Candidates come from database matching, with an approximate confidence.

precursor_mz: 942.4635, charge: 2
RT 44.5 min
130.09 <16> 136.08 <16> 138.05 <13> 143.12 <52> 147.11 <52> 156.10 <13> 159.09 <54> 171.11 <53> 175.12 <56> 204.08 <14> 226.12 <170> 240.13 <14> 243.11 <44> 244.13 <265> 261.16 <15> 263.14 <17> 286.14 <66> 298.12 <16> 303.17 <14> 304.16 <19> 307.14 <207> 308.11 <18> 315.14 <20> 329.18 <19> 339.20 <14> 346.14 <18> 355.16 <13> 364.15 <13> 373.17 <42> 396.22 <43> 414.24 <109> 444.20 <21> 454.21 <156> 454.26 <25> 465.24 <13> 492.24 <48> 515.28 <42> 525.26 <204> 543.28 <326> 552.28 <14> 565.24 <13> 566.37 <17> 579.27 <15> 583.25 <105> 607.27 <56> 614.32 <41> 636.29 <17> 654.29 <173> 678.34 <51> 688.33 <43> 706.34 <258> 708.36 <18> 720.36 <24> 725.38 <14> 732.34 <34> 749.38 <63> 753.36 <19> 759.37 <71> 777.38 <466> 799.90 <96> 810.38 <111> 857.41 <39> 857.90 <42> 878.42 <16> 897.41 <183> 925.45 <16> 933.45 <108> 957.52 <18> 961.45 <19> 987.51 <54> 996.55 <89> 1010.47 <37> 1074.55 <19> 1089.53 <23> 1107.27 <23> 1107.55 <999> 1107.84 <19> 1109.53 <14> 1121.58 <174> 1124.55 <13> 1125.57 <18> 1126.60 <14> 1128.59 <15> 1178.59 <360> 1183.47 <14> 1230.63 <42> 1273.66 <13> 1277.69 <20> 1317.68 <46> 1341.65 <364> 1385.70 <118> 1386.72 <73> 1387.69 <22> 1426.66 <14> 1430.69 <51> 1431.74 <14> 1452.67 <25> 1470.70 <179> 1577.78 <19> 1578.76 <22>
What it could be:
* GLDKEYAPISGVAEFC[Carbamidomethyl]K (confidence 99%)
Mods: carbamidomethylation on C16; Molecular formula: C84H130N20O27S; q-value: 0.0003; Source protein: Aspartate aminotransferase (PSYICH_LOCUS13423, A0A9P0D3T5); Location: 85-101; Stretches of unproven order: G1-L2, P8-I9
Matched peaks: 130.09 (y1-NH3), 136.08 (imm Y), 143.12 (a2), 147.11 (y1), 171.11 (b2), 244.13 (internal DK), 286.14 (b3), 307.14 (y2), 308.11 (internal FC[Carbamidomethyl]), 346.14 (internal EYA-H2O), 355.16 (internal DKE-H2O), 364.15 (internal EYA), 373.17 (internal DKE), 396.22 (b4-H2O), 414.24 (b4), 454.21 (y3), 454.26 (internal PISGV), 492.24 (internal KEYA), 515.28 (a5), 525.26 (b5-H2O), 543.28 (b5), 565.24 (y4-H2O), 583.25 (y4), 636.29 (y5-H2O), 654.29 (y5), 678.34 (a6), 688.33 (b6-H2O), 706.34 (b6), 749.38 (a7), 753.36 (y6), 759.37 (b7-H2O), 777.38 (b7), 799.90 (y14++), 810.38 (y7), 857.41 (y15++), 897.41 (y8), 933.45 (precursor-H2O++), 987.51 (b9), 1074.55 (b10), 1089.53 (y10-H2O), 1107.55 (y10), 1178.59 (y11), 1230.63 (b12), 1341.65 (y12), 1430.69 (b14), 1452.67 (y13-H2O), 1470.70 (y13), 1577.78 (b15)

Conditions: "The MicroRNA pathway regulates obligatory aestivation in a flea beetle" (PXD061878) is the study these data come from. Derived from Psylliodes chrysocephalus. Sample details: material: whole body, adult females (pool of 4). The digesting enzyme was trypsin. Run on Q Exactive, fragmented with HCD.